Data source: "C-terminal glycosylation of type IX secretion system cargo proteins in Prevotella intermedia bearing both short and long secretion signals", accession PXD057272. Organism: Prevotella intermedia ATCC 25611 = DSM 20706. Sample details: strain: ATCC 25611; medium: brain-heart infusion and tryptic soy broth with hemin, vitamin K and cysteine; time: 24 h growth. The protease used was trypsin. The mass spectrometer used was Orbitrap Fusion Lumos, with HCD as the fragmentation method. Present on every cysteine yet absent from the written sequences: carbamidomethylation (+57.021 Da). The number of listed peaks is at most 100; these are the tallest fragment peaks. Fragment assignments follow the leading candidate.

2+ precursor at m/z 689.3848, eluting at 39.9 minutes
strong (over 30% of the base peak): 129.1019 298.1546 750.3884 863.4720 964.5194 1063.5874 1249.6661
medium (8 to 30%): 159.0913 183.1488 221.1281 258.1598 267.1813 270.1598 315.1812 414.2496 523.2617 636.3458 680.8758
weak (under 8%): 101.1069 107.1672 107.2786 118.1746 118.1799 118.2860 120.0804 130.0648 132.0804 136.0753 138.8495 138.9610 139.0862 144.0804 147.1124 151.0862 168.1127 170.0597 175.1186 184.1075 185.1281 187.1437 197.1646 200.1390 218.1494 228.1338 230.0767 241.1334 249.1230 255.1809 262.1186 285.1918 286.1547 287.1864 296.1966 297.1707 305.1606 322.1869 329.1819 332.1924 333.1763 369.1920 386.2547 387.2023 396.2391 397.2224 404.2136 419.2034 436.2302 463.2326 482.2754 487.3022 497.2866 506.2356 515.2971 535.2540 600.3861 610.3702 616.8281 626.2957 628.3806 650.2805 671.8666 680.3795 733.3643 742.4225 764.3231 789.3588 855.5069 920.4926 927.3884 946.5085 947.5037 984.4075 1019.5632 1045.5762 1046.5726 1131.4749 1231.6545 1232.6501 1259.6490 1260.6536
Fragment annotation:
- 175.12: y1
- 322.19: y2
- 436.23: y3
- 523.26: y4
- 636.35: y5
- 750.39: y6
- 863.47: y7
- 964.52: y8
- 1063.59: y9
- 1249.67: y10
- 315.18: b2
- 414.25: b3
- 515.30: b4
- 628.38: b5
- 742.42: b6
- 855.51: b7
- 305.16: y2-NH3
- 419.20: y3-NH3
- 506.24: y4-NH3
- 733.36: y6-NH3
- 946.51: y8-H2O
- 1045.58: y9-H2O
- 1231.65: y10-H2O
- 1232.65: y10-NH3
- 616.83: y10-NH3++
- 297.17: b2-H2O
- 298.15: b2-NH3
- 396.24: b3-H2O
- 397.22: b3-NH3
- 497.29: b4-H2O
- 610.37: b5-H2O
- 101.11: a1
- 287.19: a2
- 386.25: a3
- 487.30: a4
- 600.39: a5
- 680.38: precursor-H2O++
- 680.88: precursor-NH3++
- 200.14: internal-IN-CO
- 228.13: internal-IN
- 258.16: internal-WV-CO
- 262.12: internal-NF
- 286.15: internal-WV
- 329.18: internal-TIN
- 369.19: internal-WVT-H2O
- 387.20: internal-WVT
- 120.08: F immonium
- 159.09: W immonium
Top hit: KWVTINISNFR 99%
Chemical formula: C64H100N18O16
Mass error: -1.0 ppm
Cleavages seen: 10 of 10
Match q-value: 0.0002
Likely also present: TFFGYNDMADAK, charge 2, m/z 690.30; its peaks: y1 147.11, y2 218.15, b2 249.12, y3 333.18, y4 404.21, y5 535.25, y6 650.28, y7 764.32, y8 927.39, y9 984.41, y10 1131.47